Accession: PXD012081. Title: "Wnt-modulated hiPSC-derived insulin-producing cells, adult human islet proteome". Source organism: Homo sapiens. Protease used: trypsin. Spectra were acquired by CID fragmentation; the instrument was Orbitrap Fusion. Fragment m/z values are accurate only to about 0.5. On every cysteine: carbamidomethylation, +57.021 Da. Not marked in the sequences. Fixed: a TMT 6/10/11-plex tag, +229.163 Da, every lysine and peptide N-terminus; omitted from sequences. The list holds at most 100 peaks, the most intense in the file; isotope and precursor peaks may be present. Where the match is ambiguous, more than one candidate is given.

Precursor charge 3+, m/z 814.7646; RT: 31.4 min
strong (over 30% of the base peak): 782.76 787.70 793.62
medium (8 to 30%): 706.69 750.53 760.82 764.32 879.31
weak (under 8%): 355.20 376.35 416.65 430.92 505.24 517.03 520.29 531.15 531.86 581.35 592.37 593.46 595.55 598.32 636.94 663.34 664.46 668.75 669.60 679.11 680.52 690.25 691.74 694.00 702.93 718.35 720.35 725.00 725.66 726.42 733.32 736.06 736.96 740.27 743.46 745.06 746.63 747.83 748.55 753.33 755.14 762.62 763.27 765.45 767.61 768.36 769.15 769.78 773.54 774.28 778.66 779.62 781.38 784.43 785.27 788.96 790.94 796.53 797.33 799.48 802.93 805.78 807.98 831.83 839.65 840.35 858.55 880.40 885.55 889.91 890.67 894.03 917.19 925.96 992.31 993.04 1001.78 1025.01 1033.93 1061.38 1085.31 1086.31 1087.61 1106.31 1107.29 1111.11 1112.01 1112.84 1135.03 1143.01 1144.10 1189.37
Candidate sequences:
  SKGESNQM(ox)NLDTASEK 99%
Elemental formula: C92[13C]12H175N24[15N]3O37S | Monoisotopic mass: 2441.2677 Da | Precursor error: +1.8 ppm | Bond coverage: 6 of 15 | Precursor neutral mass: 2441.272 Da
Fragment matches: 376.35 y1, 592.37 y3, 593.46 y3 iso1, 663.34 y4, 664.46 y4 iso1, 668.75 b8++, 764.32 y5, 765.45 y5 iso1, 782.76 b10++, 879.31 y6, 880.40 y6 iso1, 925.96 b13++